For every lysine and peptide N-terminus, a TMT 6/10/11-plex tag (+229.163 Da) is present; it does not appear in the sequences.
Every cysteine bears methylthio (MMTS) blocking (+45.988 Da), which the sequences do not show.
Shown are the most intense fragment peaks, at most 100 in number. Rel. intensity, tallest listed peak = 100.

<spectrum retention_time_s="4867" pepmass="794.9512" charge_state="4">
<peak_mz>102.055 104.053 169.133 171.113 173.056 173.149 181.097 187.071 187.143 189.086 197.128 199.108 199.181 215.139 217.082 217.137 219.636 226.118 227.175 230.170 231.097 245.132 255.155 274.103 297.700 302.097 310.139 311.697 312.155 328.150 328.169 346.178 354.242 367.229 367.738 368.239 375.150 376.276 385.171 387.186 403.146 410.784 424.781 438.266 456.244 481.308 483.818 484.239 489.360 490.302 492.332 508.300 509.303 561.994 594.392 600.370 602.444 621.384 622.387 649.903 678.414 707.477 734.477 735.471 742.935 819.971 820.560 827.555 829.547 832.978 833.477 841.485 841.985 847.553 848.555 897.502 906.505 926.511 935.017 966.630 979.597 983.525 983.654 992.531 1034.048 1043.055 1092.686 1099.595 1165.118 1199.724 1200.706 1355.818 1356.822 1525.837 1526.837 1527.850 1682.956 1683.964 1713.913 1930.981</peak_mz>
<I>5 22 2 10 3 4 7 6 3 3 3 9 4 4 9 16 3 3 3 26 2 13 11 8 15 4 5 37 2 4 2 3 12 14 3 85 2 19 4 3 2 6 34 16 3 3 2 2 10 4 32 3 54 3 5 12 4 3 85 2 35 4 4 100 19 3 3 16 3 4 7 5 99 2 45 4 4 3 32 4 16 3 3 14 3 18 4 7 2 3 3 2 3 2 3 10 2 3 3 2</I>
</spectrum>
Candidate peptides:
#1 HAAILIMLTDGEPTEGVTDRPQILK	0.99
Mods: only the fixed ones | Elemental formula: C135[13C]8H240N34[15N]2O42S | Error: +2.4 ppm | Explained intensity: 92% | Bonds covered: 21 of 24 | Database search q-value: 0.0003 | Measured neutral mass: 3175.776 Da
Fragment assignments: 376.276 -> y1 | 489.360 -> y2 | 602.444 -> y3 | 827.555 -> y5 | 983.654 -> y6 | 492.332 -> y6++ | 1199.724 -> y8 | 600.370 -> y8++ | 649.903 -> y9++ | 1355.818 -> y10 | 678.414 -> y10++ | 742.935 -> y11++ | 1682.956 -> y13 | 841.985 -> y13++ | 906.505 -> y14++ | 935.017 -> y15++ | 992.531 -> y16++ | 1043.055 -> y17++ | 1099.595 -> y18++ | 1165.118 -> y19++ | 367.229 -> b1 | 438.266 -> b2 | 219.636 -> b2++ | 509.303 -> b3 | 255.155 -> b3++ | 622.387 -> b4 | 311.697 -> b4++ | 735.471 -> b5 | 368.239 -> b5++ | 848.555 -> b6 | 424.781 -> b6++ | 979.597 -> b7 | 490.302 -> b7++ | 1092.686 -> b8 | 966.630 -> y6-NH3 | 483.818 -> y6-NH3++ | 832.978 -> y13-H2O++ | 833.477 -> y13-NH3++ | 897.502 -> y14-H2O++ | 926.511 -> y15-NH3++ | 983.525 -> y16-H2O++ | 1034.048 -> y17-H2O++ | 481.308 -> a3 | 594.392 -> a4 | 707.477 -> a5 | 820.560 -> a6 | 171.113 -> PT-CO internal | 173.056 -> DG internal | 181.097 -> PT-H2O internal | 187.071 -> GE internal | 187.143 -> LT-CO internal | 189.086 -> TD-CO internal | 197.128 -> LT-H2O internal | 199.108 -> PT internal | 199.181 -> IL-CO internal | 215.139 -> LT internal | 217.082 -> TD internal | 217.137 -> IM-CO internal | 226.118 -> PQ internal | 227.175 -> IL internal | 231.097 -> TE internal | 245.132 -> IM internal | 274.103 -> TDG internal | 302.097 -> DGE internal | 310.139 -> EPT-H2O internal | 328.150 -> EPT internal | 328.169 -> MLT-H2O internal | 346.178 -> MLT internal | 385.171 -> GEPT internal | 387.186 -> LTDG internal | 403.146 -> TDGE internal | 484.239 -> PTEGV internal | 102.055 -> imm(E) | 104.053 -> imm(M) | 230.170 -> whole tag | 1356.822 -> y10 isotope | 1683.964 -> y13 isotope

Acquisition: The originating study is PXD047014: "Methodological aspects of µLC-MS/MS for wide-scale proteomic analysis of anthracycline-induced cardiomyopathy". Sampled organism(s): Oryctolagus cuniculus. Sample conditions: strain: New Zealand White; material: left ventricular myocardium; tmt channels: daunorubicin-treated and saline control, 3 animals each. Peptides were generated by digestion with trypsin. MS/MS on Q Exactive, fragmentation by HCD.